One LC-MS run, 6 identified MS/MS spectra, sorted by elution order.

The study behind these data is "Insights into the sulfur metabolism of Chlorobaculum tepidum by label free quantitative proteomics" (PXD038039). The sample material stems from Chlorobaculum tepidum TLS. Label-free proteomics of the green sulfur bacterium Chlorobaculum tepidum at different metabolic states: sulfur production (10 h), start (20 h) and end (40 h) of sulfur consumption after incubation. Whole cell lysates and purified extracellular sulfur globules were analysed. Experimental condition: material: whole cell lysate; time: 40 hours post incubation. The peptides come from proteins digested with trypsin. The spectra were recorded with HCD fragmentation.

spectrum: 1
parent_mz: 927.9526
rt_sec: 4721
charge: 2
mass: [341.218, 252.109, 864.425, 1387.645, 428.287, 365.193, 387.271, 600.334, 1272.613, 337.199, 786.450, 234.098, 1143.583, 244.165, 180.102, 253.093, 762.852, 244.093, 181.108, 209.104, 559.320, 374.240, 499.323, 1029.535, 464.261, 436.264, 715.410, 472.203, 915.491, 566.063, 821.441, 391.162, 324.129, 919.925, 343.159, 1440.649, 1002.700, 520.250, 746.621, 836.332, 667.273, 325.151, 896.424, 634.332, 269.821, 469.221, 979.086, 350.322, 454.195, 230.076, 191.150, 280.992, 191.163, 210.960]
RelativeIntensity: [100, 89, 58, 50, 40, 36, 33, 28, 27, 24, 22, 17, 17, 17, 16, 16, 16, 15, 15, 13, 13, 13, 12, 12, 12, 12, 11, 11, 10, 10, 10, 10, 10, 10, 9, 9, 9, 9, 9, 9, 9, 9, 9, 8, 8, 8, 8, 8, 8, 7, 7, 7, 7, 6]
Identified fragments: int GDG 230.076 | b3-H2O 234.098 | b3 252.109 | a4 337.199 | b4 365.193 | y4 428.287 | a5 436.264 | b5 464.261 | y5 499.323 | b7-CH4SO 634.332
Ranked matches:
* GGHIVSM(ox)TGDGVNDAPALK (90%)
Mods: oxidation on M7; Bonds covered: 5 of 18; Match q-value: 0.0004
Probably mixed in: LM(ox)AHDENNEAGVGDLVR/2 at m/z 928.43, with y3 387.271 | b4 469.221 | y5 559.320 | y7 715.410 | y8 786.450 | y9 915.491 | y10 1029.535 | y12 1272.613 | y13 1387.645

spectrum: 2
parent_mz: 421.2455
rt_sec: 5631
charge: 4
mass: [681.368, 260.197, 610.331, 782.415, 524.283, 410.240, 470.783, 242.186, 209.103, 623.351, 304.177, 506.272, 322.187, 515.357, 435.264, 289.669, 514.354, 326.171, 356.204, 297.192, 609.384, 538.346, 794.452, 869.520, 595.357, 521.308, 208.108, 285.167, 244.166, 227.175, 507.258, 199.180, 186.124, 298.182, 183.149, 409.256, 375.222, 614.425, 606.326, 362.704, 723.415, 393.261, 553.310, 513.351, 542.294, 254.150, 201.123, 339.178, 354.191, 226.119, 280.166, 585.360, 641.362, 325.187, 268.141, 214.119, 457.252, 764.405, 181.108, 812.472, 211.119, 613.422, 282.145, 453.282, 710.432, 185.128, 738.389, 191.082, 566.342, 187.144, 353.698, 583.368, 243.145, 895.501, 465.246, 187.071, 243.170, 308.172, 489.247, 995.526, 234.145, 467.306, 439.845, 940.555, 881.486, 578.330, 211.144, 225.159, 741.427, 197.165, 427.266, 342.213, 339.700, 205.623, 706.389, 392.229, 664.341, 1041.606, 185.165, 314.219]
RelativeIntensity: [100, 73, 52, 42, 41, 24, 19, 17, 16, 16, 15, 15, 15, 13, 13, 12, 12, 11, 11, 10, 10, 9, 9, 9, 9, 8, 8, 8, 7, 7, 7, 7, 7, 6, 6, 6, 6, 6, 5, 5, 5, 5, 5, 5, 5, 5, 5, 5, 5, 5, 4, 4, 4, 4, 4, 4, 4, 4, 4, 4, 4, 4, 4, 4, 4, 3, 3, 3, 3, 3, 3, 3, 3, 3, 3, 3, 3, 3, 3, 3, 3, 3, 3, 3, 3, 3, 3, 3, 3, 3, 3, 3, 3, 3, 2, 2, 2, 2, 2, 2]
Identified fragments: b2 187.071 | b4-H2O++ 205.623 | y2-H2O 242.186 | y2-NH3 243.170 | y2 260.197 | b3-H2O 282.145 | int GAR 285.167 | int PID 326.171 | int KNV 342.213 | int AGAR 356.204 | b7-H2O++ 362.704 | y3 375.222 | b4-H2O 410.240 | y8++ 435.264 | y9++ 470.783 | y10++ 521.308 | b5-H2O 524.283 | b5 542.294 | y5 585.360 | b6-H2O 623.351 | b6 641.362 | y8 869.520 | y9 940.555 | y10 1041.606
Ranked matches:
* EGLKNVTAGARPIDLK (99%)
Mods: none; Bonds covered: 8 of 15; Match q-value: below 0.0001

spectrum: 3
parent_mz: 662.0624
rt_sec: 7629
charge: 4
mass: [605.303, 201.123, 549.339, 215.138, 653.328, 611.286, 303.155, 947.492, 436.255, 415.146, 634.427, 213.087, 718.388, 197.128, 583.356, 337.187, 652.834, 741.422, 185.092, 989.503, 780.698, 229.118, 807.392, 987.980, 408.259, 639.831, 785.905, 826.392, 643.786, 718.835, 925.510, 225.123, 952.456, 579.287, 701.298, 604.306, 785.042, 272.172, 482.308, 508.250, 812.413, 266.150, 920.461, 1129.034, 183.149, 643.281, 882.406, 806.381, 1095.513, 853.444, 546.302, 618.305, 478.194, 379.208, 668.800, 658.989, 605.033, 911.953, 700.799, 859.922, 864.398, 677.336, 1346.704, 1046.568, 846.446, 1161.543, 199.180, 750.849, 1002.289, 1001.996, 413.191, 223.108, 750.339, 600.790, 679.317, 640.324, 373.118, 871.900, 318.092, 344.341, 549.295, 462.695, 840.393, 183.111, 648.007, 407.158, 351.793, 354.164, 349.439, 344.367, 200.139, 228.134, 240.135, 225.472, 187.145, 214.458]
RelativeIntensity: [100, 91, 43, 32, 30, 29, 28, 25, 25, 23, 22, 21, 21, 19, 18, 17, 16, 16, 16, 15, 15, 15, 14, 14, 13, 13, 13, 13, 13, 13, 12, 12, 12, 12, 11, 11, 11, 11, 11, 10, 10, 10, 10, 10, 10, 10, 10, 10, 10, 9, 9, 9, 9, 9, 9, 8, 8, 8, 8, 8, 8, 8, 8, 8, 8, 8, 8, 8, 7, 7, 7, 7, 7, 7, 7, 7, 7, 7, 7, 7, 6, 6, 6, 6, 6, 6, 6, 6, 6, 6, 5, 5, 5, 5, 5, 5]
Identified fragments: a2 201.123 | b2 229.118 | y5++ 303.155 | int DSD 318.092 | y3 379.208 | int PDSD 415.146 | y4 508.250 | y21++++ 605.033 | y5 605.303 | b17+++ 643.281 | y6 718.388 | y14++ 785.905 | y21+++ 806.381 | y7 846.446 | y16-CH4SO++ 920.461 | y8 947.492 | y16++ 952.456 | y17++ 1001.996 | y9 1046.568 | y12 1346.704
Ranked matches:
* DIPDSDVWM(ox)SHGDKVTQLPEGFR (99%)
Mods: oxidation on M9; Bonds covered: 12 of 22; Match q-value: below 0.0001
Probably mixed in: HQFPGVDTLTM(ox)SATPIPR/3 at m/z 662.00, with y2 272.172 | b3 413.191 | y4 482.308 | y5 583.356 | y7 741.422 | b8 882.406 | y9 989.503

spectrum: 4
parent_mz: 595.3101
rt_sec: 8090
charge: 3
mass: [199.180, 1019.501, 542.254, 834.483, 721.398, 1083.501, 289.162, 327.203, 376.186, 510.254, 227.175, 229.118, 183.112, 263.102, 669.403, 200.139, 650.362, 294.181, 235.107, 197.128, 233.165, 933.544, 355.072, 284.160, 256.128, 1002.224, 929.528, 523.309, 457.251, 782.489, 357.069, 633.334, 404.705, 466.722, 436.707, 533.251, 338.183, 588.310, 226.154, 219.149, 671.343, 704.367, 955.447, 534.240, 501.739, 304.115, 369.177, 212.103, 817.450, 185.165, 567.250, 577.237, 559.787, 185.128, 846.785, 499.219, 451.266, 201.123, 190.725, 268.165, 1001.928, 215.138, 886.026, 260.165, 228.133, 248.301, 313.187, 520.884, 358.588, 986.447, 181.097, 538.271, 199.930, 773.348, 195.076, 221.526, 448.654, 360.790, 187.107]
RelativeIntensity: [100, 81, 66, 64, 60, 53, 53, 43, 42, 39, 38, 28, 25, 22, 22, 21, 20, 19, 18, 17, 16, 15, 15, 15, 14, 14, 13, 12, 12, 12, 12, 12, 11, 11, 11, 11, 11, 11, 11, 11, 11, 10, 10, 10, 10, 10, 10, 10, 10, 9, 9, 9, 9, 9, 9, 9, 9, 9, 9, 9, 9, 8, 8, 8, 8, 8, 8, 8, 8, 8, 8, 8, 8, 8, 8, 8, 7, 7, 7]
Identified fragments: a2 199.180 | b2 227.175 | y2 289.162 | int LDF 376.186 | y7-CH4SO++ 404.705 | y7++ 436.707 | y9-CH4SO++ 510.254 | y9-H2O++ 533.251 | y9++ 542.254 | y5 588.310 | y6-CH4SO 671.343 | y8 986.447 | y9-CH4SO 1019.501 | y9 1083.501
Ranked matches:
* LILDFVPNHM(ox)ALDNR (90%)
Mods: oxidation on M10; Bonds covered: 6 of 14; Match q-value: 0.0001

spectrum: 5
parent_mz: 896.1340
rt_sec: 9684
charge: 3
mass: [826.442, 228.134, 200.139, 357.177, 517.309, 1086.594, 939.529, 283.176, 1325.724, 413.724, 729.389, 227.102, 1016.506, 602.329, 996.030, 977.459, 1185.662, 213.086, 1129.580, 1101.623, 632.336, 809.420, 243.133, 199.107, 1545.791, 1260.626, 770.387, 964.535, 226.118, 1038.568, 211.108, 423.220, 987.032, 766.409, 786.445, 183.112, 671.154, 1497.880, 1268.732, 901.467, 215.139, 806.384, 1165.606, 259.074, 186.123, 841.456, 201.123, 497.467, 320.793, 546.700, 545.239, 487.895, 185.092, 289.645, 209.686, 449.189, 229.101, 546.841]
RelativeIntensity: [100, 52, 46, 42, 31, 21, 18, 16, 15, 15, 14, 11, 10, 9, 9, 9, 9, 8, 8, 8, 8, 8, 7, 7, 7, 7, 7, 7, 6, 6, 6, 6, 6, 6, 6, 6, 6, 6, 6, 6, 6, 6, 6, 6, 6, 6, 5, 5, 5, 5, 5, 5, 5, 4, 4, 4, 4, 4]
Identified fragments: int PD-CO 185.092 | int GK 186.123 | int PE-CO 199.107 | a2 200.139 | b2-NH3 211.108 | int PD 213.086 | int LT 215.139 | int PE 227.102 | b2 228.134 | int IE 243.133 | int PGK 283.176 | b3 357.177 | y7++ 413.724 | int LPPD 423.220 | y4 517.309 | int PGKYGV 602.329 | y5 632.336 | y6 729.389 | y7-NH3 809.420 | y7 826.442 | y8 939.529 | y18++ 996.030 | y9 1086.594 | y21++ 1165.606 | y10 1185.662 | y12-CH4SO 1325.724
Ranked matches:
* NIELPEPGKYGVGM(ox)VFLPPDLTQR (90%)
Mods: oxidation on M14; Bonds covered: 10 of 23; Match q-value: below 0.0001

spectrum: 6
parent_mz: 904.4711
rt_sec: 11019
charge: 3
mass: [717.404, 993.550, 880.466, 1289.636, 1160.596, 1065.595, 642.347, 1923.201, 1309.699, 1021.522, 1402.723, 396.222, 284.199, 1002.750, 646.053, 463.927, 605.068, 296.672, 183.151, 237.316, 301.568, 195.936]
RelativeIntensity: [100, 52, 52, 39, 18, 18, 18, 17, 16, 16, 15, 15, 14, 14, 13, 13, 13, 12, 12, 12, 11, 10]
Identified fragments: int PGIGA 396.222 | y7 717.404 | y8 880.466 | y9 993.550 | b9 1160.596 | b10 1289.636 | y13 1309.699 | b11 1402.723
Ranked matches:
* YNELLRIEEELGSTALYPGIGAFR (90%)
Mods: none; Bonds covered: 6 of 23; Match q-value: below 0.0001